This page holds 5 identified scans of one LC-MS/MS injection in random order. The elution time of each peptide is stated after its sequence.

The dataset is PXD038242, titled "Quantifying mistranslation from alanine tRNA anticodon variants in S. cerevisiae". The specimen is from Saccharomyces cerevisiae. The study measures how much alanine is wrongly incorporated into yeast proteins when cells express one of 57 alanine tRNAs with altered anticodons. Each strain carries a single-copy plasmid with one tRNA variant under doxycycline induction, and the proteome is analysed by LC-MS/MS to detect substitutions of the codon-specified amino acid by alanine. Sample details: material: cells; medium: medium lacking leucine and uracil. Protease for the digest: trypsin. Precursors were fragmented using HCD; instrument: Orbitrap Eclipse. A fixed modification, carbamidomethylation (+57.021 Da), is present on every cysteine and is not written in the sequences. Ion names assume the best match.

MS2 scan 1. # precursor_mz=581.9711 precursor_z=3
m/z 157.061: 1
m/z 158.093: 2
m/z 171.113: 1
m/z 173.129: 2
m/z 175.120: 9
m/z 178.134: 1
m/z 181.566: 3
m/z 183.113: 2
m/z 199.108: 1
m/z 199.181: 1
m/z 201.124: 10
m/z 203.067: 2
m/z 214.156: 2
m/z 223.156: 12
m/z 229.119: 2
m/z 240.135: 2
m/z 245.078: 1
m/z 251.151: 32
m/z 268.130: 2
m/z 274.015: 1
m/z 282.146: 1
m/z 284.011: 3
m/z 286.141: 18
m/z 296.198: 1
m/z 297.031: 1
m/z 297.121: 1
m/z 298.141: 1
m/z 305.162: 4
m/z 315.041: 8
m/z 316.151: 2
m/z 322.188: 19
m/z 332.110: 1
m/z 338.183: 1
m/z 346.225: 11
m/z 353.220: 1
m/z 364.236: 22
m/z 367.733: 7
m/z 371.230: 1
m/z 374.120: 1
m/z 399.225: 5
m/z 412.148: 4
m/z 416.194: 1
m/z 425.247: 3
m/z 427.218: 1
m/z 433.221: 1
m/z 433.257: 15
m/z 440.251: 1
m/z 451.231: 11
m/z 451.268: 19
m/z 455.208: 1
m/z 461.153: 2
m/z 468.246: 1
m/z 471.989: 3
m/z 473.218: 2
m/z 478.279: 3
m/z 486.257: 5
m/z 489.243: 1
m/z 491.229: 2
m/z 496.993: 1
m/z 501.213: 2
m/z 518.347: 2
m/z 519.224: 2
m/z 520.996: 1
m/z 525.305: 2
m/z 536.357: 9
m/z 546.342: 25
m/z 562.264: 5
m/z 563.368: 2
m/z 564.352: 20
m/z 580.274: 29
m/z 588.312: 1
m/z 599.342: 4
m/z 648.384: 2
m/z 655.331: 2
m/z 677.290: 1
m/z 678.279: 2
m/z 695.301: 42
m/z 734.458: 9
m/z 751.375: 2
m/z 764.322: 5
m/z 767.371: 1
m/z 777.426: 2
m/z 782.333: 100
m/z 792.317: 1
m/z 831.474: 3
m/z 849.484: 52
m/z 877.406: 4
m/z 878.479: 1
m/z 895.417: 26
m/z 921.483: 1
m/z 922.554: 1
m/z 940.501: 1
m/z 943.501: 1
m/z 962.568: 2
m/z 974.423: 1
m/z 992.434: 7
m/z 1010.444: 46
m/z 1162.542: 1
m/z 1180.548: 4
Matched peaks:
m/z 158.093: y1-NH3
m/z 173.129: internal-IS-CO
m/z 175.120: y1
m/z 183.113: internal-IS-H2O
m/z 201.124: internal-IS
m/z 203.067: internal-SD
m/z 223.156: a2
m/z 229.119: internal-DL
m/z 245.078: internal-DE
m/z 251.151: b2
m/z 286.141: internal-K(ac)D
m/z 298.141: internal-DLS-H2O
m/z 305.162: y2-NH3
m/z 316.151: internal-DLS
m/z 322.188: y2
m/z 332.110: internal-SDE
m/z 346.225: b3-H2O
m/z 353.220: internal-SIK(ac)-H2O
m/z 364.236: b3
m/z 367.733: b6^2
m/z 371.230: internal-SIK(ac)
m/z 374.120: internal-DEE
m/z 399.225: internal-IK(ac)D
m/z 425.247: b7^2
m/z 433.221: y3-H2O
m/z 433.257: b4-H2O
m/z 451.231: y3
m/z 451.268: b4
m/z 461.153: internal-SDEE
m/z 486.257: internal-SIK(ac)D
m/z 525.305: b9^2
m/z 536.357: a5
m/z 546.342: b5-H2O
m/z 562.264: y4-H2O
m/z 564.352: b5
m/z 580.274: y4
m/z 677.290: y5-H2O
m/z 678.279: y5-NH3
m/z 695.301: y5
m/z 734.458: b6
m/z 764.322: y6-H2O
m/z 782.333: y6
m/z 831.474: b7-H2O
m/z 849.484: b7
m/z 877.406: y7-H2O
m/z 895.417: y7
m/z 962.568: b8
m/z 992.434: y8-H2O
m/z 1010.444: y8
m/z 1162.542: y9-H2O
m/z 1180.548: y9
ID: HLISIK(ac)DLSDEEFR
Match probability: 99%
RT: 66.6 min

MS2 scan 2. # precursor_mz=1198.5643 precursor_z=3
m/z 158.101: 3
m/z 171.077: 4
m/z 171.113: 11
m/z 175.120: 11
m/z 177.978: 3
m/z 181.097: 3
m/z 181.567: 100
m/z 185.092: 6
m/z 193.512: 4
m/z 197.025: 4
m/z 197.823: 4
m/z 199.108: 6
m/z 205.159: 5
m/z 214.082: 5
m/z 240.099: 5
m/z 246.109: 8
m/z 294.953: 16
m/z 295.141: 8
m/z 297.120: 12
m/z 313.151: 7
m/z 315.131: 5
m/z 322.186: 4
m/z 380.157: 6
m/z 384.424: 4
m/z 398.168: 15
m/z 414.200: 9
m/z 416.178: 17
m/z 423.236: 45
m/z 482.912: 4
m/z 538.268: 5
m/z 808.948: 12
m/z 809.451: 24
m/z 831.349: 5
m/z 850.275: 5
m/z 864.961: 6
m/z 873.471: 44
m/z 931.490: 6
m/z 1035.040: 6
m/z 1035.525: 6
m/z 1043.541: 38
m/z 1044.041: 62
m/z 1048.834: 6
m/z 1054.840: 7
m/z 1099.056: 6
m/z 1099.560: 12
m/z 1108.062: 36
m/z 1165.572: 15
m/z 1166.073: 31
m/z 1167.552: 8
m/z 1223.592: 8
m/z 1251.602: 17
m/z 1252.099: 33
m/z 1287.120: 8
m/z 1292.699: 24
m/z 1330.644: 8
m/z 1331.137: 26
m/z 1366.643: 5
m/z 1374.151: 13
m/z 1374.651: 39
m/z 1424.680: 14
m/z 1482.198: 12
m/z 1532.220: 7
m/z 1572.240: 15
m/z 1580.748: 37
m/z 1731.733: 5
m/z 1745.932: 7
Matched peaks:
m/z 171.113: internal-LG
m/z 175.120: y1
m/z 181.097: internal-TP-H2O
m/z 199.108: internal-TP
m/z 214.082: b3-H2O
m/z 246.109: internal-SSA
m/z 295.141: internal-PTN-H2O
m/z 313.151: internal-PTN
m/z 315.131: b4-H2O
m/z 322.186: y2
m/z 414.200: internal-TPTN
m/z 416.178: b5-H2O
m/z 423.236: y3
m/z 538.268: y4
m/z 808.948: y14^2
m/z 864.961: y15-NH3^2
m/z 873.471: y15^2
m/z 1035.040: y19-NH3^2
m/z 1043.541: y19^2
m/z 1044.041: y19^2+i
m/z 1099.056: y20-H2O^2
m/z 1099.560: y20-NH3^2
m/z 1108.062: y20^2
m/z 1165.572: y21^2
m/z 1166.073: y21^2+i
m/z 1251.602: y23^2
m/z 1252.099: y23^2+i
m/z 1287.120: y24^2
m/z 1292.699: y11
m/z 1330.644: y25^2
m/z 1374.151: y26^2
m/z 1374.651: y26^2+i
m/z 1424.680: y27^2
m/z 1532.220: y29^2
m/z 1572.240: y30-NH3^2
m/z 1580.748: y30^2
m/z 1745.932: y15
ID: GSSTTPTNTSSAGDDEPGADEPARPLGVQFLDTFR
Match probability: 99%
RT: 73.5 min

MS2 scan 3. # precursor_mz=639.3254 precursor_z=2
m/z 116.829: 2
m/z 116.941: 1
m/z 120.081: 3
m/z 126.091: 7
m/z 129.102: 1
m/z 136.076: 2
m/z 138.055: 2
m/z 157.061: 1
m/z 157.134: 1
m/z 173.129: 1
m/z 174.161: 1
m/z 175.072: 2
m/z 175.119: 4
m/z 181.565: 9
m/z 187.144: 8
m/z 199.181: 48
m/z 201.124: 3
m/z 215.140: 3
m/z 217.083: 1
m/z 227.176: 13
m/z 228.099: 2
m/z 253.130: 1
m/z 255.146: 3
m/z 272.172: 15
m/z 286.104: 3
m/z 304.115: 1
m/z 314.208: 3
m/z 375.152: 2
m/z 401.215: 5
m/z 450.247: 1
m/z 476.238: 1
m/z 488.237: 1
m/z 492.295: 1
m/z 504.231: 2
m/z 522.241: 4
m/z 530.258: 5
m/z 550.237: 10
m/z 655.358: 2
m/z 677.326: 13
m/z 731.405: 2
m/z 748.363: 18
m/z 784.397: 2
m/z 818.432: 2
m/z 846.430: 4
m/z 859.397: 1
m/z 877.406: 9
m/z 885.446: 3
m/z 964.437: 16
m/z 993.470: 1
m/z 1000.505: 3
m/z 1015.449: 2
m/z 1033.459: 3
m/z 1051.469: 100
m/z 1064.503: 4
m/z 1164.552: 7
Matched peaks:
m/z 120.081: imm F
m/z 157.061: internal-SS-H2O
m/z 173.129: internal-IS-CO
m/z 175.072: internal-SS
m/z 175.119: y1
m/z 199.181: a2
m/z 201.124: internal-IS
m/z 217.083: internal-SE
m/z 227.176: b2
m/z 255.146: y2-NH3
m/z 272.172: y2
m/z 286.104: internal-SSE-H2O
m/z 304.115: internal-SSE
m/z 314.208: b3
m/z 375.152: internal-SSEA
m/z 401.215: y3
m/z 530.258: y4
m/z 677.326: y5
m/z 748.363: y6
m/z 859.397: y7-H2O
m/z 877.406: y7
m/z 964.437: y8
m/z 1033.459: y9-H2O
m/z 1051.469: y9
m/z 1164.552: y10
ID: IISSEAFEEPR
Match probability: 99%
RT: 39.9 min

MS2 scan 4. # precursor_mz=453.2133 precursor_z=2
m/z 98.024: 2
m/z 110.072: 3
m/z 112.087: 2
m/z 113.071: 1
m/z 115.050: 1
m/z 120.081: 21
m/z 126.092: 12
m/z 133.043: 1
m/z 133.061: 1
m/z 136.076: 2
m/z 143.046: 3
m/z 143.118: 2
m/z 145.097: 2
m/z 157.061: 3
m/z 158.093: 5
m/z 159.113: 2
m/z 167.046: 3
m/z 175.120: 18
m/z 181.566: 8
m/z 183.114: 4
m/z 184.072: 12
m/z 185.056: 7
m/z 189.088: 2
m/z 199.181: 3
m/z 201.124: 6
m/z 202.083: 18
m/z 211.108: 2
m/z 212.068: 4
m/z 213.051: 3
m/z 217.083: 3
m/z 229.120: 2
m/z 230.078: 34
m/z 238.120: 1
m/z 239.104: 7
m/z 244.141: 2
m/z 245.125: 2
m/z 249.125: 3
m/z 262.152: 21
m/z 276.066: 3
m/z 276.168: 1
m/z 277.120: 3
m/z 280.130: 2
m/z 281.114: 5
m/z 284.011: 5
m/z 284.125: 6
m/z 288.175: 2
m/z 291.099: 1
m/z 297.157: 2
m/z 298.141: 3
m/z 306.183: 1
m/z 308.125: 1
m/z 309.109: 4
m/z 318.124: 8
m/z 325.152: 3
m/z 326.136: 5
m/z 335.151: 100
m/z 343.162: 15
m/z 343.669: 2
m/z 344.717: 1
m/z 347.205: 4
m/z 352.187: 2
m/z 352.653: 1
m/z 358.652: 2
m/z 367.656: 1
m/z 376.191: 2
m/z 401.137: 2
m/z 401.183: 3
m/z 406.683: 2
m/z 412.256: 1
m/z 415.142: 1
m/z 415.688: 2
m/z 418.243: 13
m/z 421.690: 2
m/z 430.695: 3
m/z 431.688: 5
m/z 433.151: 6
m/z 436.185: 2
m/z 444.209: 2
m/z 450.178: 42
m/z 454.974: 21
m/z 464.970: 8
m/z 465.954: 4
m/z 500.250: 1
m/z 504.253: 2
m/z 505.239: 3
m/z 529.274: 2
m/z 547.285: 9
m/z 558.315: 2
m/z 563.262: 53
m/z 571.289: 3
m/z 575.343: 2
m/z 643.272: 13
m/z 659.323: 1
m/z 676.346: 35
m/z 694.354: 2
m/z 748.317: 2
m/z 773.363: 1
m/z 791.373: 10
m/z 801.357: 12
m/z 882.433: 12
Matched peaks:
m/z 112.087: imm R-NH3
m/z 133.043: imm C(cam)
m/z 158.093: y1-NH3
m/z 175.120: y1
m/z 201.124: internal-DL-CO
m/z 202.083: a2
m/z 212.068: b2-H2O
m/z 213.051: b2-NH3
m/z 229.120: internal-DL
m/z 230.078: b2
m/z 276.066: internal-DC
m/z 318.124: y2-NH3
m/z 325.152: b3-H2O
m/z 326.136: b3-NH3
m/z 335.151: y2
m/z 343.162: b3
m/z 433.151: y3-NH3
m/z 444.209: prec-H2O^2
m/z 450.178: y3
m/z 563.262: y4
m/z 659.323: y5-NH3
m/z 676.346: y5
m/z 773.363: y6-H2O
m/z 791.373: y6
ID: NDLIDCR
Match probability: 99%
RT: 23.6 min

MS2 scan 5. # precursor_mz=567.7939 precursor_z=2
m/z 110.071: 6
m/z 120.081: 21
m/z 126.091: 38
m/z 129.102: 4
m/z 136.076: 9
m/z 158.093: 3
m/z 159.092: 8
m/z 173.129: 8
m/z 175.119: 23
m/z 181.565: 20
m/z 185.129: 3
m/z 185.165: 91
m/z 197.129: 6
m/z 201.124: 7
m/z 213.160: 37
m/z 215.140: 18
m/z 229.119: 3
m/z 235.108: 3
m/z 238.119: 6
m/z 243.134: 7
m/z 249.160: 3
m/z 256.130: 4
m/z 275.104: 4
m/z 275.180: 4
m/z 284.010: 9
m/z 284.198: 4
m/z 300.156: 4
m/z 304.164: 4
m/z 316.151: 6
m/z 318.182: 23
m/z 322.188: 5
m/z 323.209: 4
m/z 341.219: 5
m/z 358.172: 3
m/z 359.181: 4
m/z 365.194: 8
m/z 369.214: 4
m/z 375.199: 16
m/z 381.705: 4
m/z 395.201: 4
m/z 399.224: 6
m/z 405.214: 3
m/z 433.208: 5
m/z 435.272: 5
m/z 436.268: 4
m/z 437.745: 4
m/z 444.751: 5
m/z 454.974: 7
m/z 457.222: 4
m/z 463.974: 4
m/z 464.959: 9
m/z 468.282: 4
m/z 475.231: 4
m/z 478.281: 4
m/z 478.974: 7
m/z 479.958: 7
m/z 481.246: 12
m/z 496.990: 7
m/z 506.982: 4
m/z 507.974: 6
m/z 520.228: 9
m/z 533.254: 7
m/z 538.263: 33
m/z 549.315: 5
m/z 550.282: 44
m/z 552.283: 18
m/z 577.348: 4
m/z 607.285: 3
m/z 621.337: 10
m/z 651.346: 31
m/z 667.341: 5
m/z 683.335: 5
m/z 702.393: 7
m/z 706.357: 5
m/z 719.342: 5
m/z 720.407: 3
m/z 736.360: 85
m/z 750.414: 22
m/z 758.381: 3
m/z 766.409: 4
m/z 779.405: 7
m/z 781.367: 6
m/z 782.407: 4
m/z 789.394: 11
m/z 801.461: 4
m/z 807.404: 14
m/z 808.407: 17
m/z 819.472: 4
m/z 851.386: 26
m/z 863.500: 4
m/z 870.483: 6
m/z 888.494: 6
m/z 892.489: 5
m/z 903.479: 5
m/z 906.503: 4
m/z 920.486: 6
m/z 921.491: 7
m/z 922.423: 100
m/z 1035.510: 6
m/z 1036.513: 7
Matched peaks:
m/z 120.081: imm F
m/z 158.093: y1-NH3
m/z 159.092: imm W
m/z 175.119: y1
m/z 185.129: internal-IA
m/z 185.165: a2
m/z 213.160: b2
m/z 284.198: b3
m/z 300.156: internal-IAD
m/z 322.188: y2
m/z 399.224: b4
m/z 533.254: y4-NH3
m/z 550.282: y4
m/z 719.342: y5-NH3
m/z 736.360: y5
m/z 851.386: y6
m/z 922.423: y7
m/z 1035.510: y8
m/z 1036.513: y8+i
ID: VIADWPMFR
Match probability: 99%
RT: 71.6 min